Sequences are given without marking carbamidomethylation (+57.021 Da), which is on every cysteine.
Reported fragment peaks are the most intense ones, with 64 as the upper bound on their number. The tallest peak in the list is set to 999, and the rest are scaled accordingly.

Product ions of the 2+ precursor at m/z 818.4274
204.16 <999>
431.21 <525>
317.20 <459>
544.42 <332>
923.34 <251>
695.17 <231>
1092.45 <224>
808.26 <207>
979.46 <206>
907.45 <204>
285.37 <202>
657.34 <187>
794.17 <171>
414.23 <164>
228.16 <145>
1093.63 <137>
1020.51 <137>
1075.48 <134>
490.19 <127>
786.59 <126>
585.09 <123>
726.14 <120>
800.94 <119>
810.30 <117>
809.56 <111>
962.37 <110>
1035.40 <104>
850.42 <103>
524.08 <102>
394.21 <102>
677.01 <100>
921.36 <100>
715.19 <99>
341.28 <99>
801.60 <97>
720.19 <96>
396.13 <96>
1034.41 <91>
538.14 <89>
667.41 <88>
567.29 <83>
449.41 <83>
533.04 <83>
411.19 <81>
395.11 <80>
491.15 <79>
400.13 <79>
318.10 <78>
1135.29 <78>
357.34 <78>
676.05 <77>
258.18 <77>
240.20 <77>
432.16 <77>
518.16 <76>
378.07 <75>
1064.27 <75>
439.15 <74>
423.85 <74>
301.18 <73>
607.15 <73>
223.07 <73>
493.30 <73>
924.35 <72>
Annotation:
- y_2, 204.16
- b_3, 285.37
- y_3, 317.20
- y_4-NH3, 414.23
- y_4, 431.21
- y_4 isotope, 432.16
- b_5-NH3, 439.15
- y_5, 544.42
- b_6-H2O, 567.29
- b_6, 585.09
- y_6, 657.34
- b_7-H2O, 695.17
- y_13++, 726.14
- y_7, 786.59
- p-H2O++, 809.56
- b_8, 850.42
- y_8, 923.34
- y_8 isotope, 924.35
- b_9-NH3, 962.37
- b_9, 979.46
- b_10-NH3, 1075.48
- b_10, 1092.45
- b_10 isotope, 1093.63
Assignment: GQVGNEQHELINIGK
Chance of being right: 0.99
Cleavages seen: 10 of 14
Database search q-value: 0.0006
Specificity: one end was not made by the enzyme
Residues the ladder does not order: G1-Q2, G4-E6, G14-K15

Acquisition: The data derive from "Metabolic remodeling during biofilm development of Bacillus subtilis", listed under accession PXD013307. organism=Bacillus subtilis subsp. subtilis NCIB 3610 = ATCC 6051 = DSM 10. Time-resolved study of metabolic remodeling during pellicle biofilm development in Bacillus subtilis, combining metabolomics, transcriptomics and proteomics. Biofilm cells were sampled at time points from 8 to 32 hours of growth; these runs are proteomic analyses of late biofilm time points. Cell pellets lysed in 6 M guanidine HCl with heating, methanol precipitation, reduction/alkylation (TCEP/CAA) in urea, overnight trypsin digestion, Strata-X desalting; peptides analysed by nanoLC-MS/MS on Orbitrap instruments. Conditions of this sample: strain: NCIB 3610; material: pellicle biofilm cells; time: 28 h. Digestion was done with trypsin. Note that fragmentation was by HCD. Fragment masses are of low resolution, good to about 0.5 m/z.